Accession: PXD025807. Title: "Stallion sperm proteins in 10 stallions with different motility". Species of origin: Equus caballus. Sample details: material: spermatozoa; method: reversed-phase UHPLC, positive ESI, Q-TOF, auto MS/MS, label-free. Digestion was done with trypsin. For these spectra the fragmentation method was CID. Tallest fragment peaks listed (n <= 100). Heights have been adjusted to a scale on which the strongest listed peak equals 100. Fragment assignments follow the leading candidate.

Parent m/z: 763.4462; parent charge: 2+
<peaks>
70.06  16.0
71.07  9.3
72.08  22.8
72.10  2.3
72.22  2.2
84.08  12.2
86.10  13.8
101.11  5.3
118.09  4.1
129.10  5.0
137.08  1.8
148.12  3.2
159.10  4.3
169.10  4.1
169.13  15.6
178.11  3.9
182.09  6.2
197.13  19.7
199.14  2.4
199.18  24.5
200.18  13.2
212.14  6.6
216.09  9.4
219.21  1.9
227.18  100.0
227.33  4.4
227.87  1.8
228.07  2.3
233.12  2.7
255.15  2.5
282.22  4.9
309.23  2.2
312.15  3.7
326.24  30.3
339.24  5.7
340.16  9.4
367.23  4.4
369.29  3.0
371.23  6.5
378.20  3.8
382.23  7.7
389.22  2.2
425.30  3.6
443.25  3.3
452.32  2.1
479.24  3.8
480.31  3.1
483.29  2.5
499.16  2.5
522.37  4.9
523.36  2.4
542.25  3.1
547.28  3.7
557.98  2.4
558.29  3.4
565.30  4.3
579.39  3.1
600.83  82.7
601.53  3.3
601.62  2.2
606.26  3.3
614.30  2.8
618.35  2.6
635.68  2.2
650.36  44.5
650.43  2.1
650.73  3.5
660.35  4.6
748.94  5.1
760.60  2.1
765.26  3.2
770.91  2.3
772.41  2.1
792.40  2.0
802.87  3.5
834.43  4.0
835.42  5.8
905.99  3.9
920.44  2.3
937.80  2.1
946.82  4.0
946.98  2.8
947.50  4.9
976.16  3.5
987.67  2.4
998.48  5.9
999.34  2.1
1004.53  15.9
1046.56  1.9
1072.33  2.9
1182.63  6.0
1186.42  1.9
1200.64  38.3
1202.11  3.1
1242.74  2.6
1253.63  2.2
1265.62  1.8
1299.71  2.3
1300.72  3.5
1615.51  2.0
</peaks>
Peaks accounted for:
618.35: y6
834.43: y8
947.50: y9
1004.53: y10
1200.64: y12
600.83: y12++
1299.71: y13
650.36: y13++
227.18: b2
326.24: b3
522.37: b5
579.39: b6
1182.63: y12-H2O
199.18: a2
169.13: VP-CO internal
197.13: VP internal
367.23: PVGI internal
443.25: ISEL internal
70.06: P immonium
72.08: V immonium
84.08: K-NH3 immonium
86.10: L/I immonium
Top candidate: LIVPVGISELETAGK
Match confidence: 0.90
Monoisotopic mass: 1524.8763 Da
Mass error: +1.0 ppm
Share of listed intensity explained: 62%
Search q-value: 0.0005
Precursor neutral mass: 1524.878 Da
Order taken from the database: P4-V5, S8-E9, L10-K15